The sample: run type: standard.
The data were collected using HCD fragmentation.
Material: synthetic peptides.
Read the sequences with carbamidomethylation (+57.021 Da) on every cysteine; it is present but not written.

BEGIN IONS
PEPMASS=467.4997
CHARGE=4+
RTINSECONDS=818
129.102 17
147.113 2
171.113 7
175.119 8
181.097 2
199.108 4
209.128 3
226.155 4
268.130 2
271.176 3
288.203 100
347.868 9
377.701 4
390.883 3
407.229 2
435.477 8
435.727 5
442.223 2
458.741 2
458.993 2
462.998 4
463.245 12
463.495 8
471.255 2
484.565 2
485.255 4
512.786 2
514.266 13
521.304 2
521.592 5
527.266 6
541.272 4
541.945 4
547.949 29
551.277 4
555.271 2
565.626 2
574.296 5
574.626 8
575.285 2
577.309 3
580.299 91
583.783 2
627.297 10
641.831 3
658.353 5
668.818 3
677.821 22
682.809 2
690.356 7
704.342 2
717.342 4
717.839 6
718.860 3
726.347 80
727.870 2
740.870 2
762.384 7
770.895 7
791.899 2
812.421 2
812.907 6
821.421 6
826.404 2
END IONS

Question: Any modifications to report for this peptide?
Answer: No, nothing to report.

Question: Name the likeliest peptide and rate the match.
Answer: KPTSGPEEARRPASDIR - 99%

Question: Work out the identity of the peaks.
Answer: 175.12 [y1], 199.11 [b4-NH3^2], 209.13 [b2-NH3], 226.16 [b2], 271.18 [y2-NH3], 288.20 [y2], 347.87 [y9^3], 390.88 [y10^3], 435.48 [y16^4], 435.73 [y16^4 13C], 463.00 [prec-H2O^4], 463.25 [prec-NH3^4], 463.50 [prec-NH3^4 13C], 471.26 [b5], 485.26 [y13^3], 512.79 [y9-NH3^2], 514.27 [y14^3], 521.30 [y9^2], 527.27 [b10^2], 547.95 [y15^3], 551.28 [b6-NH3], 577.31 [y10-NH3^2], 580.30 [y16^3], 641.83 [y11-NH3^2], 658.35 [y6], 690.36 [y12-NH3^2], 718.86 [y13-NH3^2], 762.38 [y14-NH3^2], 770.90 [y14^2], 812.42 [y15-H2O^2], 812.91 [y15-NH3^2], 821.42 [y15^2]